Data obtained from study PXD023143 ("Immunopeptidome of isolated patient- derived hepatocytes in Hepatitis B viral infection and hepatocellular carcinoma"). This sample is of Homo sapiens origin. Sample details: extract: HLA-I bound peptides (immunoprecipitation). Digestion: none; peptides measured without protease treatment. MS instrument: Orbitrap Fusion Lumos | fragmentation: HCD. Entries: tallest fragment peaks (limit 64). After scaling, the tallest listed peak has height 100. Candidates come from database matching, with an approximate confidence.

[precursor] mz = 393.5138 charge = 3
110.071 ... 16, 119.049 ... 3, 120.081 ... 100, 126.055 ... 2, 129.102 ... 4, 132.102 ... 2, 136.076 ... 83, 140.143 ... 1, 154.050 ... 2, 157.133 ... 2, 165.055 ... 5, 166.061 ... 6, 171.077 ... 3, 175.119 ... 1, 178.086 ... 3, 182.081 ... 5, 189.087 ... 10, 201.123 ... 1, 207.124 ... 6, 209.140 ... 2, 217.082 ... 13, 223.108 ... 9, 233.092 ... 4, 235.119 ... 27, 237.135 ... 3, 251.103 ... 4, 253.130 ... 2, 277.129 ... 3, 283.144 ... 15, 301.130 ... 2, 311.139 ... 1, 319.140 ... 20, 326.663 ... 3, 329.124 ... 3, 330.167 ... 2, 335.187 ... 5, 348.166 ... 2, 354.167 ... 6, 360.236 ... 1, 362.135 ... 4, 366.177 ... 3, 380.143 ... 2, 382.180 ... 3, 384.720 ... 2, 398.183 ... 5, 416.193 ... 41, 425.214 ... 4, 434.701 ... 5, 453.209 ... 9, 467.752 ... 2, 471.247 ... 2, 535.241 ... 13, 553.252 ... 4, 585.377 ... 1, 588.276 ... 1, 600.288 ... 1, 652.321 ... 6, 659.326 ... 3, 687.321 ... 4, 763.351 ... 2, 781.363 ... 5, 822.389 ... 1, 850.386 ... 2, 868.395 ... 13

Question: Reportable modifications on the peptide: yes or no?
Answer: Nope.

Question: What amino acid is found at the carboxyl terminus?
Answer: Tyrosine [Y].

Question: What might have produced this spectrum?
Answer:
1) FYSEVHPHY 0.99

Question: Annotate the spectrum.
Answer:
110.071 immonium H
120.081 immonium F
136.076 immonium Y
182.081 y_1
189.087 int SE-CO
207.124 int HP-CO
209.140 int VH-CO
217.082 int SE
223.108 int YS-CO
233.092 int YS-H2O
235.119 int HP
237.135 int VH
251.103 int YS
277.129 y_4^2+
283.144 a_2
301.130 y_2-H2O
311.139 b_2
319.140 y_2
326.663 y_5^2+
348.166 int EVH-H2O
362.135 int YSE-H2O
366.177 int EVH
380.143 int YSE
398.183 y_3-H2O
416.193 y_3
434.701 y_7^2+
453.209 int SEVH
471.247 int VHPH
535.241 y_4-H2O
553.252 y_4
652.321 y_5
781.363 y_6
850.386 y_7-H2O
868.395 y_7